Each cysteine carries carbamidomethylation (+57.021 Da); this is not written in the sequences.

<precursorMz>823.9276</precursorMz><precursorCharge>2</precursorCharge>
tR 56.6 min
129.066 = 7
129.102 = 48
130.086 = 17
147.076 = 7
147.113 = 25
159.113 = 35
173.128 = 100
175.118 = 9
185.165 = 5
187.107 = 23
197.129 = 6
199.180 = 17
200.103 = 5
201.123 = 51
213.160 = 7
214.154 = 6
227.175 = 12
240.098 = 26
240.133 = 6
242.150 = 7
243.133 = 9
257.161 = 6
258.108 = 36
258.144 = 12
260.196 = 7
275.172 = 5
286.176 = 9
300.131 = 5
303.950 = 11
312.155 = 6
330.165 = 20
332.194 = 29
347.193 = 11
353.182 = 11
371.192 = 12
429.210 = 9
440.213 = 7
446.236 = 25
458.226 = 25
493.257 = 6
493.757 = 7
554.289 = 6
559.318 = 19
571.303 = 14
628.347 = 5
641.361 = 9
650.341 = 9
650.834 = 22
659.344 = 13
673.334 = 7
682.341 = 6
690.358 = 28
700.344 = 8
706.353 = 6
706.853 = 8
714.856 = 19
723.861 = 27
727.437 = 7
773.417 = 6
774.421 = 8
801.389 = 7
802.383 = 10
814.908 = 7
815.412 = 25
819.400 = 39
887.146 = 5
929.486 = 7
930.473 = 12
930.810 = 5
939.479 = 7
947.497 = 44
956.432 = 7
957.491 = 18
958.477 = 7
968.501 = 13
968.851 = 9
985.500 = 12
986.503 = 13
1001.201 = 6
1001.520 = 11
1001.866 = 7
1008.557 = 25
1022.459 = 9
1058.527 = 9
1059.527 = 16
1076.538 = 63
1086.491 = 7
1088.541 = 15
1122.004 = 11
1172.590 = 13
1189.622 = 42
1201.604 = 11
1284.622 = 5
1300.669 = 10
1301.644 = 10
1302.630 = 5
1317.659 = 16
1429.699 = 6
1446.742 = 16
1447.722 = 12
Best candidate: SIEQLEKEMLNGQK
Posterior probability: 99%
Mass error: +3.7 ppm
Intensity explained: 72%
Bond coverage: 12 of 13
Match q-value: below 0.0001
Source protein: Glycerol-3-phosphate dehydrogenase [NAD(+)], cytoplasmic (Gpd1, P13707)
Organism: Mus musculus
Precursor neutral mass: 1645.841 Da
Residues the ladder does not order: S1-I2
Assignments:
y_1-H2O+	129.102
y_1-NH3+	130.086
y_1+	147.113
a_2+	173.128
b_2+	201.123
internal QL-CO	214.154
internal EQ-H2O	240.098
internal QL	242.150
internal IE	243.133
y_2-H2O+	257.161
internal EQ	258.108
y_2-NH3+	258.144
y_2+	275.172
internal NGQ	300.131
b_3-H2O+	312.155
b_3+	330.165
y_3+	332.194
internal IEQ-H2O	353.182
internal IEQ	371.192
y_4-NH3+	429.210
b_4-H2O+	440.213
y_4+	446.236
b_4+	458.226
b_5-NH3+	554.289
y_5+	559.318
b_5+	571.303
y_11-H2O++	650.341
y_11-NH3++	650.834
y_11++	659.344
y_6-NH3+	673.334
b_6-H2O+	682.341
y_6+	690.358
b_6+	700.344
y_12-H2O++	714.856
y_12++	723.861
y_7-H2O+	801.389
y_7-NH3+	802.383
p-H2O++	814.908
p-NH3++	815.412
y_7+	819.400
y_8-H2O+	929.486
y_8-NH3+	930.473
b_8-H2O+	939.479
y_8+	947.497
b_8+	957.491
y_9-H2O+	1058.527
y_9-NH3+	1059.527
y_9+	1076.538
b_9+	1088.541
y_10-NH3+	1172.590
y_10+	1189.622
b_10+	1201.604
y_11-NH3+	1300.669
y_11+	1317.659
y_12-NH3+	1429.699
y_12+	1446.742

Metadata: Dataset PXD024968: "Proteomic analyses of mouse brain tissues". The specimen is from Mus musculus. Cleaved with trypsin. Fragmentation by HCD; spectra measured on Q Exactive HF.